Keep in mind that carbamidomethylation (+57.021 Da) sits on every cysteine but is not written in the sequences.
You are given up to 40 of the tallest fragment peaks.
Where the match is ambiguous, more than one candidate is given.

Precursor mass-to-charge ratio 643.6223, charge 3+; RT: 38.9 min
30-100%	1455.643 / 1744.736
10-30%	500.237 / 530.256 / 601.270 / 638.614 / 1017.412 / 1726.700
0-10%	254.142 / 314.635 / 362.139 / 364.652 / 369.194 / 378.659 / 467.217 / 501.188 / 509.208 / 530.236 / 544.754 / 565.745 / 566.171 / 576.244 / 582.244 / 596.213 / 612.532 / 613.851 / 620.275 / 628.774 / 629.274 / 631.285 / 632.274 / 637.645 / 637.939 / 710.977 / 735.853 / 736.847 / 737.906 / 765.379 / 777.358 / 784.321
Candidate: AICESLHEFNPMMGHR [0.90]
Modifications: only the fixed ones; Formula: C81H125N25O24S3; Share of listed intensity explained: 56%; Bonds covered: 6 of 15; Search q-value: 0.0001
Peak assignments:
  369.19 y3
  500.24 y4
  582.24 y14^3+
  601.27 b10^2+
  631.29 y5
  637.94 parent-NH3^3+
  1455.64 y12
  1726.70 y14-H2O
  1744.74 y14

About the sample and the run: Digestion was done with trypsin.